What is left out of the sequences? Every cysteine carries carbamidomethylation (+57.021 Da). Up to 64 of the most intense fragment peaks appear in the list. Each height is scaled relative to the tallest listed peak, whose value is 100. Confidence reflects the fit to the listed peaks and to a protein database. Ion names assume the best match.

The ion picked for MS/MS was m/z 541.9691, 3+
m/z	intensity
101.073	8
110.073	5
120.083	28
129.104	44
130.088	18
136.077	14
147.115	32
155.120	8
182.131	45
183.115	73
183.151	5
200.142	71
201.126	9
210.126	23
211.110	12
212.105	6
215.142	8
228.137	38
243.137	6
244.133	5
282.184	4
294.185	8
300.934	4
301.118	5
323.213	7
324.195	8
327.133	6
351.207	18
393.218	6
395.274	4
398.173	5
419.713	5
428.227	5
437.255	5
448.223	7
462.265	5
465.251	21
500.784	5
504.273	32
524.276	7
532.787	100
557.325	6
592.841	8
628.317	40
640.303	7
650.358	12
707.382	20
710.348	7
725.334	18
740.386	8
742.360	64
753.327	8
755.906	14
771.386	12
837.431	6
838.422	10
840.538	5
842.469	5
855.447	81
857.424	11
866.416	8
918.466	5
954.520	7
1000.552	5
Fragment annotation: 129.104 (y1-18) | 130.088 (y1-17) | 147.115 (y1) | 183.151 (a2) | 244.133 (y2-18) | 462.265 (y4) | 500.784 (y9^2) | 504.273 (y14^3) | 557.325 (y10^2) | 592.841 (y11^2) | 650.358 (y12^2) | 707.382 (y13^2) | 755.906 (y14^2) | 1000.552 (y9)
Proposed peptides:
  IPNDAIAVRPDLSDK (fairly high)
Modified residues: none | Theoretical neutral mass: 1622.8628 Da | Cleavages seen: 8 of 14 | Species: Carnobacterium maltaromaticum | Measured neutral mass: 1622.885 Da
Probable co-eluting peptide: QVLNYNGFK (2+), giving 228.137 (b2) | 294.185 (y2) | 351.207 (y3) | 465.251 (y4) | 628.317 (y5) | 742.360 (y6) | 855.447 (y7) | 954.520 (y8)

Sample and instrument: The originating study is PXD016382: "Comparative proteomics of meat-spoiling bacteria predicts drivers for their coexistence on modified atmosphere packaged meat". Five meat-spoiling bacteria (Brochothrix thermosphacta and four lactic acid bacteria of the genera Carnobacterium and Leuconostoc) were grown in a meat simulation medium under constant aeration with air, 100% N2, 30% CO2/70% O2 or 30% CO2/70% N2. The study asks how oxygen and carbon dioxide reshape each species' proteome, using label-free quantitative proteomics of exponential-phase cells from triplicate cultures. The sample: material: bacterial cells; medium: meat simulation medium; time: exponential growth phase. Digest: trypsin. Spectra were acquired by HCD fragmentation; the instrument was Q Exactive HF-X.